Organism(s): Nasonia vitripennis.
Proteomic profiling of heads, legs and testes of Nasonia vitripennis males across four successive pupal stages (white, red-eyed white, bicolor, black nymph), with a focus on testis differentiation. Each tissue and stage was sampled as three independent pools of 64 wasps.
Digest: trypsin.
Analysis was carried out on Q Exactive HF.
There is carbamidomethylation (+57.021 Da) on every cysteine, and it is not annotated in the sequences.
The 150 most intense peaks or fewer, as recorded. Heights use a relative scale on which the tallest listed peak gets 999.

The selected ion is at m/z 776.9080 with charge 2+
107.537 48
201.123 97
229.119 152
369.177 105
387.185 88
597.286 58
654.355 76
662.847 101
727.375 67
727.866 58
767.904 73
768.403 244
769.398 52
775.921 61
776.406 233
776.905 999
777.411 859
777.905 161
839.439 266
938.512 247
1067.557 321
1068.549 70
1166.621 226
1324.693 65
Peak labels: 654.36 y6, 768.40 y7, 839.44 y8, 938.51 y9, 1067.56 y10, 1166.62 y11, 1324.69 y13, 662.85 y13^2+, 727.38 y14^2+, 229.12 b2, 387.19 b4, 369.18 b4-18, 597.29 b6-18, 201.12 a2, 767.90 precursor-18^2+, 776.91 precursor^2+, 777.41 precursor^2+ 13C
Candidate peptides:
1. VEGTVEVANHQGGKK | 99%
Modified residues: none
Formula: C65H109N21O23
Theoretical neutral mass: 1551.8005 Da
Error: +0.6 ppm
Bond coverage: 8 of 14
Taxon: Nasonia vitripennis
Precursor neutral mass: 1551.801 Da